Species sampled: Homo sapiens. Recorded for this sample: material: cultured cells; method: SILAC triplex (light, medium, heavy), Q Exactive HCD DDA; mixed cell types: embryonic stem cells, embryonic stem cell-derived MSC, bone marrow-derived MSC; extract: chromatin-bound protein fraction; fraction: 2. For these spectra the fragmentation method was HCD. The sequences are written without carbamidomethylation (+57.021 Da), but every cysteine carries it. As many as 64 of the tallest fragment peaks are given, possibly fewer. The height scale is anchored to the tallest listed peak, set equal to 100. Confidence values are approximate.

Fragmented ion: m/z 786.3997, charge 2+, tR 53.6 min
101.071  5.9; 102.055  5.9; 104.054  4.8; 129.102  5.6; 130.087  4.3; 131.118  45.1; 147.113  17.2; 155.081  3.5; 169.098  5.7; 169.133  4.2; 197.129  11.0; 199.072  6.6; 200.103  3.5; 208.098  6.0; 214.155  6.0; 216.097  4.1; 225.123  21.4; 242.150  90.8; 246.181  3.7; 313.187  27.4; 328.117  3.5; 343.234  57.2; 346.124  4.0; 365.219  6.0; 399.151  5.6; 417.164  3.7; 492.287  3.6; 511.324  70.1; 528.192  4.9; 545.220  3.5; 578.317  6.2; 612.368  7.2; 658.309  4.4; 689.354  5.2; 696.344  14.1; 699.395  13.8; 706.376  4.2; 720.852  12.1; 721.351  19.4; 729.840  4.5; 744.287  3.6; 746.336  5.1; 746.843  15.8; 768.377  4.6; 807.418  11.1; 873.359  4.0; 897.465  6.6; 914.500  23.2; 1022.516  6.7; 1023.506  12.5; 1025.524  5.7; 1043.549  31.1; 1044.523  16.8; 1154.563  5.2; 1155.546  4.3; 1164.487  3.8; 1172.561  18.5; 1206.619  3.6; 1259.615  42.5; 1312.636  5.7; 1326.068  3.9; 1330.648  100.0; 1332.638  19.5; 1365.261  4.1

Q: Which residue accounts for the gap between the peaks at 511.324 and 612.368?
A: Delta = 101.044; match: threonine (T) (residue mass 101.048).

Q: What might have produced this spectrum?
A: IQASEEQSSTPAPVK
Certainty: confident, 99%

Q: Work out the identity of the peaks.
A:
- immonium Q, 101.071
- immonium E, 102.055
- y1-18, 129.102
- y1-17, 130.087
- y1, 147.113
- int. PA, 169.098
- int. PV-28, 169.133
- int. PV, 197.129
- int. QA, 200.103
- a2, 214.155
- int. QS, 216.097
- b2-17, 225.123
- b2, 242.150
- y2, 246.181
- b3, 313.187
- int. SEE-18, 328.117
- y3, 343.234
- int. SEE, 346.124
- int. PAPV, 365.219
- int. ASEE, 417.164
- y5, 511.324
- y6, 612.368
- b6, 658.309
- y7, 699.395
- y14-18^2, 720.852
- y14-17^2, 721.351
- y9-17, 897.465
- y9, 914.500
- y10-18, 1025.524
- y10, 1043.549
- y11-18, 1154.563
- y11-17, 1155.546
- y11, 1172.561
- y12, 1259.615
- y13-18, 1312.636
- y13, 1330.648

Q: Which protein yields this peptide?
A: HBS1-like protein (HBS1L, Q9Y450), residues 222 to 236.